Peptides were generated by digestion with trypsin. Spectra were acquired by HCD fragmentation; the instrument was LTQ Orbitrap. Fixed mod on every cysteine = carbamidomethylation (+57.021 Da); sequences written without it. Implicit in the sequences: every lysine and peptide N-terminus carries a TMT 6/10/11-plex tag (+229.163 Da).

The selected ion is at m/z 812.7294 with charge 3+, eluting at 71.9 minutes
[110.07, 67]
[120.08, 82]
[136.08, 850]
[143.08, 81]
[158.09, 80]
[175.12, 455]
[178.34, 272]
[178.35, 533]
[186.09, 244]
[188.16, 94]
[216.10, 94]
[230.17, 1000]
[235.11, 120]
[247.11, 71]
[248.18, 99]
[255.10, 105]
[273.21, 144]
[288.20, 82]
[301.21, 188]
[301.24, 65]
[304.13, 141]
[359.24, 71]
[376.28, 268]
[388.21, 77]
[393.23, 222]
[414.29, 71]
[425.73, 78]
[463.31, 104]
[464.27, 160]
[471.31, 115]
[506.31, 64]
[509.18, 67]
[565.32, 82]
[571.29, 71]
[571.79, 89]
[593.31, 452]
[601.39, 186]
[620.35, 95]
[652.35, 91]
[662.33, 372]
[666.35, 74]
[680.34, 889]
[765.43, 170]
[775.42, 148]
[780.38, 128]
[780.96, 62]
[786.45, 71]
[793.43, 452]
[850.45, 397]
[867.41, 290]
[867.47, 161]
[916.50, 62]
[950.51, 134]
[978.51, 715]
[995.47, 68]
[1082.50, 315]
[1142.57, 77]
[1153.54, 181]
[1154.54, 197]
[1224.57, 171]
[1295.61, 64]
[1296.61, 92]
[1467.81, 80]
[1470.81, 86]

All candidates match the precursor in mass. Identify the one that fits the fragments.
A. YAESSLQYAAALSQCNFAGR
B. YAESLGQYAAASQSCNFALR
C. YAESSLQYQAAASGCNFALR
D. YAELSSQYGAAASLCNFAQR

The answer is B, YAESLGQYAAASQSCNFALR.

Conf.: almost certain
Fragment ions:
ion	m/z
cleaved tag	230.17
b4	680.34
immonium Y	136.08
b7	978.51
y1	175.12
b3	593.31
b5	793.43
b6	850.45
b4-H2O	662.33
y9	1082.50
y7	867.41
int(GQ)	186.09
b1	393.23
y10 M+1	1154.54
y10	1153.54
y11	1224.57
a5	765.43
b2	464.27
b5-H2O	775.42
a7	950.51
y6	780.38
int(YA)	235.11
y5	620.35
int(SQ)	216.10
y12 M+1	1296.61
a4	652.35
a3	565.32
y2	288.20
immonium F	120.08
int(AA)	143.08
y1-NH3	158.09
y3	359.24
y8	995.47
int(SCNF)	509.18
y4	506.31
y12	1295.61